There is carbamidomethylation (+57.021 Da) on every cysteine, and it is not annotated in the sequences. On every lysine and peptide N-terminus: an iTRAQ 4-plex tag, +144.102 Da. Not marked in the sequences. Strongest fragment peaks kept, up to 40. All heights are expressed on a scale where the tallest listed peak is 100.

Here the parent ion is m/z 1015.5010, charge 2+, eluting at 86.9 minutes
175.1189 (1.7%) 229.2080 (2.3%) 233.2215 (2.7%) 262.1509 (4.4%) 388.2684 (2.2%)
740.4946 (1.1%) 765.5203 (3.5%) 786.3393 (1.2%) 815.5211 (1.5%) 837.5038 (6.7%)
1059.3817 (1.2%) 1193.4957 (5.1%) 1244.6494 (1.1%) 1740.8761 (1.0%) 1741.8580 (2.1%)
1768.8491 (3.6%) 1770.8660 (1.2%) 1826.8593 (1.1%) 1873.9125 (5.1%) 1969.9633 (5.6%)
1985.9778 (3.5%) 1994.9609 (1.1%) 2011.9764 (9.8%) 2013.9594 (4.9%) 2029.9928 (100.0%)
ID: KLVADMFETMYESR and a sodium ion in place of a proton (+21.982 Da), position not fixed by the fragments
Conf.: 0.40
Observed mass: 2028.987 Da
Marked peaks:
| m/z | ion |
|---|---|
| 175.1189 | y1 |
| 262.1509 | y2 |
| 786.3393 | y6 |
| 837.5038 | b5 |
| 1193.4957 | y9 |
| 1244.6494 | b8 |
| 1768.8491 | b12 |
| 2029.9928 | prec |

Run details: Sample source (organism): Neisseria gonorrhoeae. Experimental condition: material: cells; medium: GC agar; time: 20 h growth; extract: whole-cell lysate, tryptic peptides; itraq channels: reference strain ATCC 49226 (114) and three cephalosporin-resistant clinical isolates (115, 116, 117). The proteins underwent trypsin digestion. Acquisition instrument: Q Exactive.